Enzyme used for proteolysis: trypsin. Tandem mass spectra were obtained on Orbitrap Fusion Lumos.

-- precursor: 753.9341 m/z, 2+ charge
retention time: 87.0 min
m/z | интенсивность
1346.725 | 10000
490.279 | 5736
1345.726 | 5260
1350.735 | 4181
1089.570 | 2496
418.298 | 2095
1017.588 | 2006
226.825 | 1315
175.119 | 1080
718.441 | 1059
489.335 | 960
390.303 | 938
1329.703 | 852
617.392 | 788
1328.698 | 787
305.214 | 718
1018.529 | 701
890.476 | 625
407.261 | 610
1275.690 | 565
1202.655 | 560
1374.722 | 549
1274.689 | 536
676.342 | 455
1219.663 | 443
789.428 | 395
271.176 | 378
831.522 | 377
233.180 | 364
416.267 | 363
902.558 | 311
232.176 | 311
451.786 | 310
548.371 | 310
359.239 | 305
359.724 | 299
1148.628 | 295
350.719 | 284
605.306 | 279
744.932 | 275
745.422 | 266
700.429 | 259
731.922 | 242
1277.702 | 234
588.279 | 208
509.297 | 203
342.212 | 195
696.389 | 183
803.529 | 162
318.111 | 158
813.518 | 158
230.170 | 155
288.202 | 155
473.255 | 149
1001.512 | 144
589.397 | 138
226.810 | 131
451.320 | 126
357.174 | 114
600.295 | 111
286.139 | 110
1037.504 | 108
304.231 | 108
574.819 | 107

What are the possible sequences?
(tmtpro)-LAQTIADMALR
Chance of being right: 99%

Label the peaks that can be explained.
- 175.12: y1
- 271.18: y2-NH3
- 288.20: y2
- 305.21: whole tag
- 318.11: int. ADM
- 342.21: y3-NH3
- 359.24: y3
- 390.30: a1
- 418.30: b1
- 473.26: y4-NH3
- 489.34: b2
- 490.28: y4
- 588.28: y5-NH3
- 589.40: a3
- 605.31: y5
- 617.39: b3
- 676.34: y6
- 700.43: b4-H2O
- 718.44: b4
- 744.93: precursor-H2O++
- 745.42: precursor-NH3++
- 789.43: y7
- 803.53: a5
- 813.52: b5-H2O
- 831.52: b5
- 890.48: y8
- 902.56: b6
- 1001.51: y9-NH3
- 1017.59: b7
- 1018.53: y9
- 1089.57: y10
- 1148.63: b8
- 1219.66: b9

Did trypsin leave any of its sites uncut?
Missed cleavages: none.

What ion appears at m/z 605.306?
That peak, m/z 605.306, is y5: the last 5 residues (DMALR), charge 1+.

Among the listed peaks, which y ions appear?
y1, y2, y3, y4, y5, y6, y7, y8, y9 and y10.

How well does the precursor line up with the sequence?
Taking 753.9353 as the calculated m/z, the error equals -1.6 ppm.